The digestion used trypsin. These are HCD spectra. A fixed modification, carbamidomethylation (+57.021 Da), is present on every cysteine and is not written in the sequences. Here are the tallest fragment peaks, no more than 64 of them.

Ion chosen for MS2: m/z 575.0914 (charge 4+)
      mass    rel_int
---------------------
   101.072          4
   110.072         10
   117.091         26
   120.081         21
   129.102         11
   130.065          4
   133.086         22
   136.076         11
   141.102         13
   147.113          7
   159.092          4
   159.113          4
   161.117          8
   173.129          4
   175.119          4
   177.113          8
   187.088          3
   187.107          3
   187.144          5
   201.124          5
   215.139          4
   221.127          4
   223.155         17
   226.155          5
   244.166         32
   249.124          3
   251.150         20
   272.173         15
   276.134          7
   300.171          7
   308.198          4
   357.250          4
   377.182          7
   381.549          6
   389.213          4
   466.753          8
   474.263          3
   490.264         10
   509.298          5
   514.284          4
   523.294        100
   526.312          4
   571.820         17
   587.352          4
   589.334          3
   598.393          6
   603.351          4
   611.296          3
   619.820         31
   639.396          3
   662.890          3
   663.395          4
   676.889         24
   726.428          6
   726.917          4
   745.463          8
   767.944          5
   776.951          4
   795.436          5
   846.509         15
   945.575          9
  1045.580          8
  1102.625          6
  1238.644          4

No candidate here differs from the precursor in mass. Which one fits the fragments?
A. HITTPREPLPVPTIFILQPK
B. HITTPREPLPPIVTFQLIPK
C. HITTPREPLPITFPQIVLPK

Result: B, HITTPREPLPPIVTFQLIPK. Matched b and y ions stand at 11 for A, 16 for B and 9 for C.

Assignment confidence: confident
Ions assigned: 101.072 -> imm Q | 110.072 -> imm H | 120.081 -> imm F | 129.102 -> y1-H2O | 147.113 -> y1 | 173.129 -> int VT-CO | 187.144 -> int IT-CO | 201.124 -> int VT | 215.139 -> int IT | 221.127 -> int TF-CO | 223.155 -> a2 | 226.155 -> y2-H2O | 244.166 -> y2 | 249.124 -> int TF | 251.150 -> b2 | 276.134 -> int FQ | 308.198 -> int PLP | 357.250 -> y3 | 377.182 -> int TFQ | 381.549 -> b10^3 | 466.753 -> b8^2 | 490.264 -> int TFQL | 514.284 -> b9-H2O^2 | 523.294 -> b9^2 | 571.820 -> b10^2 | 598.393 -> y5 | 676.889 -> b12^2 | 726.428 -> b13^2 | 745.463 -> y6 | 767.944 -> b14-H2O^2 | 776.951 -> b14^2 | 846.509 -> y7 | 945.575 -> y8 | 1045.580 -> b9